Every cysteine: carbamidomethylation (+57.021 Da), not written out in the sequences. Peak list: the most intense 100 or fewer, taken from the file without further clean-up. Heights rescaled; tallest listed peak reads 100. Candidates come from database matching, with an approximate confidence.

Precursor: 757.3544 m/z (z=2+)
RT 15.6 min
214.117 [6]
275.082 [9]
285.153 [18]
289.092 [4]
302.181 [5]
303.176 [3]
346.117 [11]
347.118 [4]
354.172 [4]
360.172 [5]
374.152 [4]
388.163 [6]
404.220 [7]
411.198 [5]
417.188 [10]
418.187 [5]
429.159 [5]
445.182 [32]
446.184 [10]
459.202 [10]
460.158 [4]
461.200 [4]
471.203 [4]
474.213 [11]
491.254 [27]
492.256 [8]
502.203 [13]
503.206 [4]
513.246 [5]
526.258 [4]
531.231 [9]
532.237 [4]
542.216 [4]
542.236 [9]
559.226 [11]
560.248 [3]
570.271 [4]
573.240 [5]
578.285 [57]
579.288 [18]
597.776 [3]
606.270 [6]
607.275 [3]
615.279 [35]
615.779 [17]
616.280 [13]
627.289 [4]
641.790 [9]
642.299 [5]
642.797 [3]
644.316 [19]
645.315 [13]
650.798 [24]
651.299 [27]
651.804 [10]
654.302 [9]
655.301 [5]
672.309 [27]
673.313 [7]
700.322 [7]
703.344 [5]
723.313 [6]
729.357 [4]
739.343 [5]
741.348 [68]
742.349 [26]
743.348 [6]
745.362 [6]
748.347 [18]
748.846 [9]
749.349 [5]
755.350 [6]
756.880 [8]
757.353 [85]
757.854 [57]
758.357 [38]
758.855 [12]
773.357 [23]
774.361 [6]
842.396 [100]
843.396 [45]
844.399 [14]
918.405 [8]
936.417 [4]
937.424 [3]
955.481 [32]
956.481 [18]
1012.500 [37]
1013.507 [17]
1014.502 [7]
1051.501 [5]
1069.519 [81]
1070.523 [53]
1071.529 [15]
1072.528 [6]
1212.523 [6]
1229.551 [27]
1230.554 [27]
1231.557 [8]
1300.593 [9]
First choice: GGVACGGLTYSSTAGR
Estimated probability: 99%
Modifications: only the fixed ones
Elemental formula: C61H100N20O23S
Calculated mass: 1512.6991 Da
Precursor mass error: -3.2 ppm
Cleavages seen: 11 of 15
Observed mass: 1512.694 Da
Residues whose order the peaks leave open: G1-V3, A14-R16
Interpreted peaks: y8 = 842.40 | precursor²⁺ = 757.35 | y11 = 1069.52 | y7 = 741.35 | precursor²⁺ isotope = 757.85 | y6 = 578.29 | y11 isotope = 1070.52 | y8 isotope = 843.40 | precursor²⁺ 2nd isotope = 758.36 | y10 = 1012.50 | y12²⁺ = 615.28 | b5 = 445.18 | y9 = 955.48 | y12 isotope = 1230.55 | y12 = 1229.55 | y13²⁺ isotope = 651.30 | b8 = 672.31 | y5 = 491.25 | y7 isotope = 742.35 | y13²⁺ = 650.80 | b9 = 773.36 | a8 = 644.32 | b4 = 285.15 | precursor-H2O²⁺ = 748.35 | y9 isotope = 956.48 | y6 isotope = 579.29 | y12²⁺ isotope = 615.78 | y10 isotope = 1013.51 | y11 2nd isotope = 1071.53 | y8 2nd isotope = 844.40 | y12²⁺ 2nd isotope = 616.28 | a8 isotope = 645.32 | b6 = 502.20 | precursor²⁺ 3rd isotope = 758.86 | b7 = 559.23 | ACGG internal = 346.12 | a6 = 474.21 | b5 isotope = 446.18 | y13²⁺ 2nd isotope = 651.80 | a5 = 417.19 | a7 = 531.23 | b8-H2O = 654.30 | y13-H2O²⁺ = 641.79 | precursor-H2O²⁺ isotope = 748.85 | y13 = 1300.59 | y5 isotope = 492.26 | y12 2nd isotope = 1231.56 | b10-H2O = 918.41 | y4 = 404.22 | y10 2nd isotope = 1014.50 | b8 isotope = 673.31 | y7 2nd isotope = 743.35 | y11 3rd isotope = 1072.53 | y12-H2O²⁺ = 606.27 | a9 = 745.36 | GVAC internal = 388.16 | y12-NH3 = 1212.52 | b9 isotope = 774.36 | b9-H2O = 755.35 | b3 = 214.12 | precursor-H2O²⁺ 2nd isotope = 749.35 | y11-H2O = 1051.50 | b8-H2O isotope = 655.30 | b6 isotope = 503.21 | y11-H2O²⁺ = 526.26 | ACGG internal isotope = 347.12 | b10 = 936.42 | a7 isotope = 532.24 | y3 = 303.18 | b10 isotope = 937.42

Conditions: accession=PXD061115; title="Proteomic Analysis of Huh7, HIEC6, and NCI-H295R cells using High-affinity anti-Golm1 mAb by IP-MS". Species: Homo sapiens. Proteolysis: trypsin. Spectra from Bruker Daltonics timsTOF series.